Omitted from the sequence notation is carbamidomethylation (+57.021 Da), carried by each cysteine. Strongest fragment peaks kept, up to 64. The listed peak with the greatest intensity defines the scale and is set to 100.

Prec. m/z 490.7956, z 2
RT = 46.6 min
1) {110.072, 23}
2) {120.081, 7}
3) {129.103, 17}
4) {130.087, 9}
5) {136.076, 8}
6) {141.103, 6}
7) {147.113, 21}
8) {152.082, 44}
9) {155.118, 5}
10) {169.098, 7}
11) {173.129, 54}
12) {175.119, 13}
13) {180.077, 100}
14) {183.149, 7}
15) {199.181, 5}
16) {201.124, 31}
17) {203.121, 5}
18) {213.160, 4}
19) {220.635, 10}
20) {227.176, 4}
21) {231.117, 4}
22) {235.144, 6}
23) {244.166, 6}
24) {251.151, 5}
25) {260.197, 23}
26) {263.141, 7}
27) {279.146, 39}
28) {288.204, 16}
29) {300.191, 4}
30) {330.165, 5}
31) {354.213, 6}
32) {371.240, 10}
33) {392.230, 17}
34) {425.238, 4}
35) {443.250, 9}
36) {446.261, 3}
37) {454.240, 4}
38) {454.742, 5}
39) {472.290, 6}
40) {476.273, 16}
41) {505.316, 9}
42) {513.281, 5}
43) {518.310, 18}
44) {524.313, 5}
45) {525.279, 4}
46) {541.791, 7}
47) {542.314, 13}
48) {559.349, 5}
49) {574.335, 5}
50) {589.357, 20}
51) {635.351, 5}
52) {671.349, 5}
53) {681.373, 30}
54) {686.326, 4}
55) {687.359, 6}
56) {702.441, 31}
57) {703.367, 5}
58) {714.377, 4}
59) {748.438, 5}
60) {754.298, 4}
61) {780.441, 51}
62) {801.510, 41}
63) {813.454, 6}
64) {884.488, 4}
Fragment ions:
m/z 110.072: immonium H
m/z 129.103: y1-H2O
m/z 130.087: y1-NH3
m/z 147.113: y1
m/z 152.082: a1
m/z 173.129: int(LS-CO)
m/z 180.077: b1
m/z 199.181: int(IL-CO)
m/z 201.124: int(LS)
m/z 213.160: int(VI)
m/z 227.176: int(IL)
m/z 251.151: a2
m/z 260.197: y2
m/z 279.146: b2
m/z 330.165: int(LSE)
m/z 392.230: b3
m/z 443.250: int(ILSE)
m/z 476.273: y4
m/z 505.316: b4
m/z 574.335: b5-H2O
m/z 589.357: y5
m/z 702.441: y6
m/z 801.510: y7
Shortlist:
1) [+42.0106]-HVILSEIK (99%)
PTMs: acetylation on the N-terminus
Formula: C45H77N11O13
Intensity explained: 61%
Backbone bonds with an ion: 6 of 7
Protein match: Ribosome quality control complex subunit TCF25 (TCF25, Q9BQ70)
Position in protein: 558-565
Organism: Homo sapiens
Observed mass: 979.577 Da

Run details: Origin (species): Homo sapiens. The proteins were cleaved with trypsin. Precursors were fragmented using HCD.